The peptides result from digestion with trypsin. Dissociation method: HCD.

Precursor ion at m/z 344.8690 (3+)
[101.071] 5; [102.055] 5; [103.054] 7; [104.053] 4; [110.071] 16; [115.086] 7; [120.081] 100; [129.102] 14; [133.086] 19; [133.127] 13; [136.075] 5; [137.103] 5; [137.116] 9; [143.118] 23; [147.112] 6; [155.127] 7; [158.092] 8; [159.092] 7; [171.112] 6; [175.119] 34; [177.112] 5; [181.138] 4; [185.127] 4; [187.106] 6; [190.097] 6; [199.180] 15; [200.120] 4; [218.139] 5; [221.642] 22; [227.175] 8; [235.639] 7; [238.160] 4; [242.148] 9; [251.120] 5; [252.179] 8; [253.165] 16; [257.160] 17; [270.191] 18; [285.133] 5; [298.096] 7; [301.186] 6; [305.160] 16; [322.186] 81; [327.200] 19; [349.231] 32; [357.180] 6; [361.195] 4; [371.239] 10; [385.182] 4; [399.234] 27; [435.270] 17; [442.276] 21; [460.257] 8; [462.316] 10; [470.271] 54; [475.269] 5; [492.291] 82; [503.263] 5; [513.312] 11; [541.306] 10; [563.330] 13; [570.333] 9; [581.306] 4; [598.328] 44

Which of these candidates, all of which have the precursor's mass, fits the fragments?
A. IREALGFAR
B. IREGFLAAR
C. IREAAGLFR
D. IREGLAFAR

C
Matched b and y fragment ions: 8 for A, 5 for B, 14 for C and 5 for D.

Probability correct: 99%
Fragment assignments: [(175.119, "y1"), (322.186, "y2"), (435.270, "y3"), (218.139, "y3 2+"), (492.291, "y4"), (563.330, "y5"), (460.257, "y8 2+"), (270.191, "b2"), (399.234, "b3"), (200.120, "b3 2+"), (470.271, "b4"), (235.639, "b4 2+"), (541.306, "b5"), (598.328, "b6"), (158.092, "y1-NH3"), (305.160, "y2-NH3"), (475.269, "y4-NH3"), (252.179, "b2-H2O"), (253.165, "b2-NH3"), (581.306, "b6-NH3"), (371.239, "a3"), (442.276, "a4"), (513.312, "a5"), (570.333, "a6"), (143.118, "internal GL-CO"), (171.112, "internal GL"), (242.148, "internal AGL"), (102.055, "immonium E"), (120.081, "immonium F")]